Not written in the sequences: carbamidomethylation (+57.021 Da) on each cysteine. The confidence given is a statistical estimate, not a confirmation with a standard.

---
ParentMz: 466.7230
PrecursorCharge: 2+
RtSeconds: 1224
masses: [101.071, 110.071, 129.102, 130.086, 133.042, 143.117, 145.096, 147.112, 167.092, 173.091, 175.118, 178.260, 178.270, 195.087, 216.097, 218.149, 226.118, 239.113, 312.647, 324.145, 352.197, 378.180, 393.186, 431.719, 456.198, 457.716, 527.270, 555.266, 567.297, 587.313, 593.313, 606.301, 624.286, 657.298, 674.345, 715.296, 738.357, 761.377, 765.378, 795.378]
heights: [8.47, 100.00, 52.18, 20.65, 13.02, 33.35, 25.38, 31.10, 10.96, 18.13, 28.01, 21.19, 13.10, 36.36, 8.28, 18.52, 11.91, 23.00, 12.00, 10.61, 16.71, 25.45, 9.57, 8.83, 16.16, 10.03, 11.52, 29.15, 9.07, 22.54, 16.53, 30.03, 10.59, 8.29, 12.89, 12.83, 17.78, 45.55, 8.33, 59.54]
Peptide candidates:
1. HGFNVCAK (confidence 99%)
PTMs: only the fixed ones
Monoisotopic mass: 931.4334 Da
Share of listed intensity explained: 54%
From protein: Solute carrier family 12 member 5 (SLC12A5, A0A2I3ME82)
Location: 320-327
Neutral mass: 931.431 Da
Order not shown by the fragments: F3-N4
Interpreted peaks: {"y1": 147.112, "y2": 218.149, "y3": 378.180, "y6": 738.357, "y7": 795.378, "b2": 195.087, "b4": 456.198, "b5": 555.266, "b6": 715.296, "y1-H2O": 129.102, "y1-NH3": 130.086, "b3-H2O": 324.145, "a2": 167.092, "a5": 527.270, "precursor-H2O²⁺": 457.716, "immonium H": 110.071, "immonium C(cam)": 133.042}

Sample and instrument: Recorded for this sample: organism: Papio (baboon). The enzyme used for digestion was trypsin. The peptide ions were fragmented by HCD; the mass spectrometer was Orbitrap Fusion Lumos.